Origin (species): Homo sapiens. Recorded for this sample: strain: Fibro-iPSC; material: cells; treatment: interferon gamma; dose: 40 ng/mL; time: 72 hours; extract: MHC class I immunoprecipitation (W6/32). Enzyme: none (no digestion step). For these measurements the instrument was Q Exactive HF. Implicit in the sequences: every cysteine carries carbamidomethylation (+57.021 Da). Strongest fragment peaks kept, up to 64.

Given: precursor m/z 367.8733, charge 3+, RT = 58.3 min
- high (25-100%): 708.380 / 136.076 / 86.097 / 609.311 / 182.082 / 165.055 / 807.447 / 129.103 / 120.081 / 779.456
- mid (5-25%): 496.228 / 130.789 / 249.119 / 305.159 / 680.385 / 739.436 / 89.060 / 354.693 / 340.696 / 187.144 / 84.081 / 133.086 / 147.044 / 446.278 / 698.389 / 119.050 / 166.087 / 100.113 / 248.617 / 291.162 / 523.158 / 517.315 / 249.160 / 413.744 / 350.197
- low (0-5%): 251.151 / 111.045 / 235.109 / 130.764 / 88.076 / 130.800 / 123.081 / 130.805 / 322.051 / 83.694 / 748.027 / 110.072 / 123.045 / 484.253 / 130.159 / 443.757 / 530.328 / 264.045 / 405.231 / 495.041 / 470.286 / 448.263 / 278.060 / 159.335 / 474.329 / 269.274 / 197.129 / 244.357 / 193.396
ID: RHSDIVVLY (0.99)
PTMs: none | Molecular formula: C50H80N14O14 | Matched intensity: 58% | Protein's organism: Homo sapiens | Observed mass: 1100.598 Da
Peaks accounted for: 86.10 -> imm(L/I), 110.07 -> imm(H), 136.08 -> imm(Y), 182.08 -> y_1+, 248.62 -> b_4++, 305.16 -> b_5++, 354.69 -> b_6++, 496.23 -> b_4+, 609.31 -> b_5+, 680.39 -> a_6+, 708.38 -> b_6+, 779.46 -> a_7+, 807.45 -> b_7+